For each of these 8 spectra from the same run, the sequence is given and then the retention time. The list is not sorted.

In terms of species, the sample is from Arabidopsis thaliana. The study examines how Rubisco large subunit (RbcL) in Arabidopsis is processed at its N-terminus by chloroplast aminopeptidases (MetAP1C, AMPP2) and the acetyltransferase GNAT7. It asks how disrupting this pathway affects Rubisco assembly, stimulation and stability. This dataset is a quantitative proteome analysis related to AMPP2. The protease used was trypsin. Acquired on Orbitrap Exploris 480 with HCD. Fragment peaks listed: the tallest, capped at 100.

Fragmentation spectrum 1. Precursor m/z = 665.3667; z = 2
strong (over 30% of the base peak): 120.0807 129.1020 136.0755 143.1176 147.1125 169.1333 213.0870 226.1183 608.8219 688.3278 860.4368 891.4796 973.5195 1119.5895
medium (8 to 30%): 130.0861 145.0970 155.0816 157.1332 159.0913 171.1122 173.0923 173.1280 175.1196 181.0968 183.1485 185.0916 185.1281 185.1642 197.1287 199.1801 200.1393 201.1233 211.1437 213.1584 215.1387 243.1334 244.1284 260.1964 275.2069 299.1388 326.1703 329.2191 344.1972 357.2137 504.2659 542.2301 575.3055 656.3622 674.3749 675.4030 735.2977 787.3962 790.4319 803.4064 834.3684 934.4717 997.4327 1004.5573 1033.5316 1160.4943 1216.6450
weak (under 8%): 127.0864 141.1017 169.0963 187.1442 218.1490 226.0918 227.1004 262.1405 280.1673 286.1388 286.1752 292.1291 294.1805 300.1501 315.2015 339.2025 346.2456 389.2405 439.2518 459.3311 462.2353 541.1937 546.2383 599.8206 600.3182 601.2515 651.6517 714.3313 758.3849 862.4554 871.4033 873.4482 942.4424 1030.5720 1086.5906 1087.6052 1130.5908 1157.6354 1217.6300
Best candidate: ATAIIGEVADELK
ID confidence: very high, 99%
Alternative assignments: n/a
Peak assignments:
| m/z | ion |
|---|---|
| 129.1020 | y1-H2O |
| 130.0861 | y1-NH3 |
| 145.0970 | a2 |
| 147.1125 | y1 |
| 155.0816 | b2-H2O |
| 173.0923 | b2 |
| 226.1183 | b3-H2O |
| 244.1284 | b3 |
| 260.1964 | y2 |
| 286.1388 | internal GEV |
| 286.1752 | internal TAI |
| 329.2191 | a4 |
| 339.2025 | b4-H2O |
| 357.2137 | b4 |
| 389.2405 | y3 |
| 504.2659 | y4 |
| 575.3055 | y5 |
| 656.3622 | b7 |
| 674.3749 | y6 |
| 803.4064 | y7 |
| 860.4368 | y8 |
| 973.5195 | y9 |
| 1086.5906 | y10 |
| 1157.6354 | y11 |
Elution time: 47.6 minutes

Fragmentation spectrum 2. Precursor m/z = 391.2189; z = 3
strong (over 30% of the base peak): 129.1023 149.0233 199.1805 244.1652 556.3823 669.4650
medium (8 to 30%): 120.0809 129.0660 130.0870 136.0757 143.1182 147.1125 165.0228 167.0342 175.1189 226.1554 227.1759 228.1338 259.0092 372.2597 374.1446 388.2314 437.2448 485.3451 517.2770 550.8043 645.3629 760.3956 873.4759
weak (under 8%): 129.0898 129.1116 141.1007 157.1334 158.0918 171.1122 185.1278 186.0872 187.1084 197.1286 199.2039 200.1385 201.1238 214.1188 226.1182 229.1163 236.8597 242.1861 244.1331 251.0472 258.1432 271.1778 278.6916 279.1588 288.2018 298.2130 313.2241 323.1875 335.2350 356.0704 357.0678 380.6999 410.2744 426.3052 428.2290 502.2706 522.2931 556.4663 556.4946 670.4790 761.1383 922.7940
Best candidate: AGGLLDKEGGVR
ID confidence: very high, 99%
Alternative assignments: n/a
Peak assignments:
| m/z | ion |
|---|---|
| 129.0660 | b2 |
| 158.0918 | a3 |
| 175.1189 | y1 |
| 186.0872 | b3 |
| 323.1875 | y6^2+ |
| 380.6999 | y7^2+ |
| 388.2314 | y4 |
| 437.2448 | y8^2+ |
| 517.2770 | y5 |
| 522.2931 | y10^2+ |
| 550.8043 | y11^2+ |
| 645.3629 | y6 |
| 760.3956 | y7 |
| 873.4759 | y8 |
Elution time: 21.6 minutes

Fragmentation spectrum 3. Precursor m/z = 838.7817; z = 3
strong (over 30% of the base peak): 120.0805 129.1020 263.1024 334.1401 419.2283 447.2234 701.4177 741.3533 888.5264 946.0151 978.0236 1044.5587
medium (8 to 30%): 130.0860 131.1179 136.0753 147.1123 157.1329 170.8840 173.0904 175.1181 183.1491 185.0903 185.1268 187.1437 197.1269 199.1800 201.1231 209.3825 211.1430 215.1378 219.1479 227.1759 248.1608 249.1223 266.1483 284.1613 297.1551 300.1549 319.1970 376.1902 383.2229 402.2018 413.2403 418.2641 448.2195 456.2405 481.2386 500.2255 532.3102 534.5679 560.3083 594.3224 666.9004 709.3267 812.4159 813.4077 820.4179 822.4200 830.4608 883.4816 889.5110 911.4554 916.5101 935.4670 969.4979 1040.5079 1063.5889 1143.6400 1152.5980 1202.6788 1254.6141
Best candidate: FDAILPPGTGAIM[Oxidation]AVGASQPSVVATK
ID confidence: very high, 99%
Alternative assignments: n/a
Peak assignments:
| m/z | ion |
|---|---|
| 120.0805 | immonium F |
| 129.1020 | y1-H2O |
| 130.0860 | y1-NH3 |
| 147.1123 | y1 |
| 157.1329 | internal AI-CO |
| 173.0904 | internal AT |
| 183.1491 | internal LP-CO |
| 185.0903 | internal PS |
| 185.1268 | internal AI |
| 199.1800 | internal IL-CO |
| 201.1231 | y4-NH3^2+ |
| 211.1430 | internal LP |
| 227.1759 | internal IL |
| 248.1608 | y2 |
| 263.1024 | b2 |
| 266.1483 | internal PSV-H2O |
| 284.1613 | internal PSV |
| 300.1549 | internal DAI |
| 319.1970 | y3 |
| 334.1401 | b3 |
| 413.2403 | internal DAIL |
| 418.2641 | y4 |
| 419.2283 | a4 |
| 447.2234 | b4 |
| 481.2386 | internal PPGTGA |
| 532.3102 | a5 |
| 560.3083 | b5 |
| 701.4177 | y7 |
| 916.5101 | y9 |
| 946.0151 | y21-CH4SO^2+ |
| 969.4979 | b10 |
| 978.0236 | y21^2+ |
| 1044.5587 | y11 |
| 1143.6400 | y12 |
Elution time: 51.0 minutes

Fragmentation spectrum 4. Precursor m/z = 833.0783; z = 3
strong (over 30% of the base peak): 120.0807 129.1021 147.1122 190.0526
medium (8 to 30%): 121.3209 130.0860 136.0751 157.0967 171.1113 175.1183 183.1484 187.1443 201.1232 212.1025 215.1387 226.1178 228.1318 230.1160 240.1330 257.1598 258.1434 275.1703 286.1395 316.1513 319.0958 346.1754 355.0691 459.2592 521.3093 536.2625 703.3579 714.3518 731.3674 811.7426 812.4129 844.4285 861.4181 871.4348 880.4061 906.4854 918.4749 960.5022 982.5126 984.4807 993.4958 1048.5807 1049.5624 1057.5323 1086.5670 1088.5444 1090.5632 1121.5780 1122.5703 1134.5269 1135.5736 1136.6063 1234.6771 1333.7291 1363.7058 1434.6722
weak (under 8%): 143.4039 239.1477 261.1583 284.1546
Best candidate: [Acetyl]-M[Oxidation]ESQKPIFDLEKLDDEFVQK
ID confidence: very high, 99%
Alternative assignments: n/a
Peak assignments:
| m/z | ion |
|---|---|
| 120.0807 | immonium F |
| 129.1021 | y1-H2O |
| 130.0860 | y1-NH3 |
| 147.1122 | y1 |
| 190.0526 | b1 |
| 257.1598 | y2-H2O |
| 258.1434 | y2-NH3 |
| 261.1583 | y4^2+ |
| 275.1703 | y2 |
| 319.0958 | b2 |
| 521.3093 | y4 |
| 731.3674 | y12-NH3^2+ |
| 811.7426 | p-CH4SO^3+ |
| 861.4181 | y14-NH3^2+ |
| 880.4061 | y7 |
| 918.4749 | y15^2+ |
| 982.5126 | y16^2+ |
| 993.4958 | y8 |
| 1121.5780 | y9 |
| 1134.5269 | b9 |
| 1363.7058 | y11 |
Elution time: 52.6 minutes

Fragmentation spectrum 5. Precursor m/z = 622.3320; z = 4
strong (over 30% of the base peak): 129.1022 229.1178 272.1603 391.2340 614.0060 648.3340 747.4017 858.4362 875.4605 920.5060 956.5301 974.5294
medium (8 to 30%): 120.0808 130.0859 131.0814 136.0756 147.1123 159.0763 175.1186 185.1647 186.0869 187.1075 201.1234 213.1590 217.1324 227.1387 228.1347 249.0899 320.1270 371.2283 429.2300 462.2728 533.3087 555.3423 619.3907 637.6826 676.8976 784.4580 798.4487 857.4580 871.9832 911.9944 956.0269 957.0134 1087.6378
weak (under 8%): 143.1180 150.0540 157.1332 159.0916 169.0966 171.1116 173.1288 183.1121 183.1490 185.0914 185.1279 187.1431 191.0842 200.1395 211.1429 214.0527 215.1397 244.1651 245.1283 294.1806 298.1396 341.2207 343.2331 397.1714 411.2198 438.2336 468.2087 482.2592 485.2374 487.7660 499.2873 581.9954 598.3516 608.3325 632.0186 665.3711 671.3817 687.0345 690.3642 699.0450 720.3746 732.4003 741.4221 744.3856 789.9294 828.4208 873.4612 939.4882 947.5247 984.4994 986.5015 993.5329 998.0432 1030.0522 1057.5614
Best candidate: IDVTM[Oxidation]APFNEDKPTRPLVTAVR
ID confidence: very high, 99%
Alternative assignments: n/a
Peak assignments:
| m/z | ion |
|---|---|
| 120.0808 | immonium F |
| 175.1186 | y1 |
| 201.1234 | a2 |
| 229.1178 | b2 |
| 272.1603 | internal VTA |
| 320.1270 | internal TM[Oxidation]A |
| 371.2283 | internal VTAV |
| 411.2198 | b4-H2O |
| 429.2300 | b4 |
| 555.3423 | y10^2+ |
| 614.0060 | y16^3+ |
| 619.3907 | y11^2+ |
| 637.6826 | y17^3+ |
| 676.8976 | y12^2+ |
| 720.3746 | y19^3+ |
| 741.4221 | y13^2+ |
| 789.9294 | y14-NH3^2+ |
| 798.4487 | y14^2+ |
| 871.9832 | y15^2+ |
| 911.9944 | y16-NH3^2+ |
| 920.5060 | y16^2+ |
| 947.5247 | y17-NH3^2+ |
| 956.0269 | y17^2+ |
| 956.5301 | y17^2+ iso1 |
Elution time: 42.5 minutes

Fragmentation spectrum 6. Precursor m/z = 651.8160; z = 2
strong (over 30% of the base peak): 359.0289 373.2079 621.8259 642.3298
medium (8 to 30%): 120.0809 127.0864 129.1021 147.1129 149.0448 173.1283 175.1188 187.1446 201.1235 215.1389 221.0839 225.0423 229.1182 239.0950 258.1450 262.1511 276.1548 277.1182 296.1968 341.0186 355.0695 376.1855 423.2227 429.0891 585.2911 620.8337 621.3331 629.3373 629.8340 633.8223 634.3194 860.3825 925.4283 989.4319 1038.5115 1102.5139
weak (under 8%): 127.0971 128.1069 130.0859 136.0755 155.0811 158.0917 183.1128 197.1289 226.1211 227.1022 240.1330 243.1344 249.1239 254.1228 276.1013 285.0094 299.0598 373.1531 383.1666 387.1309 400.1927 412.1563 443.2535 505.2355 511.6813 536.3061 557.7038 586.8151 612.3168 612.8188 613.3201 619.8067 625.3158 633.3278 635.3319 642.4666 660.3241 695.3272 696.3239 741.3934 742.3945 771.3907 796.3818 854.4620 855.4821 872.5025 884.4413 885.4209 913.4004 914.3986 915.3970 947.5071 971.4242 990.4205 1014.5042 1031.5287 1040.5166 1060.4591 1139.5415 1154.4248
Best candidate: VTIEM[Oxidation]QPDPEK
ID confidence: very high, 99%
Alternative assignments: n/a
Peak assignments:
| m/z | ion |
|---|---|
| 129.1021 | y1-H2O |
| 130.0859 | y1-NH3 |
| 147.1129 | y1 |
| 173.1283 | a2 |
| 183.1128 | b2-H2O |
| 201.1235 | b2 |
| 258.1450 | y2-H2O |
| 276.1548 | y2 |
| 296.1968 | b3-H2O |
| 373.1531 | internal M[Oxidation]QP |
| 373.2079 | y3 |
| 443.2535 | b4 |
| 585.2911 | y5 |
| 695.3272 | y6-H2O |
| 696.3239 | y6-NH3 |
| 796.3818 | y7-CH4SO |
| 860.3825 | y7 |
| 913.4004 | b8-NH3 |
| 914.3986 | b8-NH3 iso1 |
| 925.4283 | y8-CH4SO |
| 971.4242 | y8-H2O |
| 989.4319 | y8 |
| 1038.5115 | y9-CH4SO |
| 1102.5139 | y9 |
Elution time: 22.8 minutes

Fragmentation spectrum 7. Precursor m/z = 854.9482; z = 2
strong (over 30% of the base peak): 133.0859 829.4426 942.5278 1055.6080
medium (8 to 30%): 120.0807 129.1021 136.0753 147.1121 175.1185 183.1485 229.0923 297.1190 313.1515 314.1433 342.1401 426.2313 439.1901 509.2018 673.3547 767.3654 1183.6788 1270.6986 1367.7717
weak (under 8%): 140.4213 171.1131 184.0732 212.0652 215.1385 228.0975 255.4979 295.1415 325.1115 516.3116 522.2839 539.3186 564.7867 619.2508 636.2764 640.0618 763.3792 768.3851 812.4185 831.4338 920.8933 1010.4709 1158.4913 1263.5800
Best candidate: [Acetyl]-ANNPSQLLPSELIDR
ID confidence: very high, 99%
Alternative assignments: n/a
Peak assignments:
| m/z | ion |
|---|---|
| 175.1185 | y1 |
| 228.0975 | b2 |
| 229.0923 | internal NN |
| 295.1415 | internal PSQ-H2O |
| 313.1515 | internal PSQ |
| 314.1433 | a3 |
| 325.1115 | b3-NH3 |
| 342.1401 | b3 |
| 426.2313 | internal PSQL |
| 439.1901 | b4 |
| 509.2018 | b5-NH3 |
| 516.3116 | y4 |
| 539.3186 | internal PSQLL |
| 636.2764 | b6-H2O |
| 767.3654 | b7 |
| 812.4185 | y7-NH3 |
| 829.4426 | y7 |
| 942.5278 | y8 |
| 1055.6080 | y9 |
| 1183.6788 | y10 |
| 1270.6986 | y11 |
| 1367.7717 | y12 |
Elution time: 53.7 minutes

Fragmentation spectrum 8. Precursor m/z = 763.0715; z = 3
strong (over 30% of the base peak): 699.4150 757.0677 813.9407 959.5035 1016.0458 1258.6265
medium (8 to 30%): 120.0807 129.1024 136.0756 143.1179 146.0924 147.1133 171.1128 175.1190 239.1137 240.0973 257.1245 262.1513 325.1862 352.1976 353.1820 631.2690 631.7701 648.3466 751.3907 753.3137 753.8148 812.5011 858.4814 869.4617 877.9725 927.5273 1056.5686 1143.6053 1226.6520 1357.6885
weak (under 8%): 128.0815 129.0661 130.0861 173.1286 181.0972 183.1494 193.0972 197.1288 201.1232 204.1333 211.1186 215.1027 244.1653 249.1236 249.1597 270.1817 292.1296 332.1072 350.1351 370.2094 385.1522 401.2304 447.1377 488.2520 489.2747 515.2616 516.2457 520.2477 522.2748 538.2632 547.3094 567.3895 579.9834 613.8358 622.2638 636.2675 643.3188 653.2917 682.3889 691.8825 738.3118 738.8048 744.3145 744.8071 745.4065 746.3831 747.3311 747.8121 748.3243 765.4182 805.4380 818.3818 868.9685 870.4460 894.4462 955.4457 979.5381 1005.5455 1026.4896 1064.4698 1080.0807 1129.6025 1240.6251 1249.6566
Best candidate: QQLYQPFRPPSSPIPTQFR
ID confidence: very high, 99%
Alternative assignments: n/a
Peak assignments:
| m/z | ion |
|---|---|
| 120.0807 | immonium F |
| 136.0756 | immonium Y |
| 175.1190 | y1 |
| 239.1137 | b2-H2O |
| 240.0973 | b2-NH3 |
| 257.1245 | b2 |
| 292.1296 | internal YQ |
| 352.1976 | b3-H2O |
| 353.1820 | b3-NH3 |
| 370.2094 | b3 |
| 401.2304 | internal PFR |
| 515.2616 | b4-H2O |
| 516.2457 | b4-NH3 |
| 522.2748 | b8-H2O^2+ |
| 613.8358 | y11^2+ |
| 643.3188 | b5-H2O |
| 648.3466 | y5 |
| 691.8825 | y12^2+ |
| 757.0677 | p-H2O^3+ |
| 765.4182 | y13^2+ |
| 805.4380 | y14-NH3^2+ |
| 813.9407 | y14^2+ |
| 858.4814 | y7 |
| 868.9685 | b15^2+ |
| 869.4617 | y15-NH3^2+ |
| 877.9725 | y15^2+ |
| 959.5035 | y16^2+ |
| 1016.0458 | y17^2+ |
| 1080.0807 | y18^2+ |
| 1129.6025 | y10 |
| 1226.6520 | y11 |
Elution time: 47.5 minutes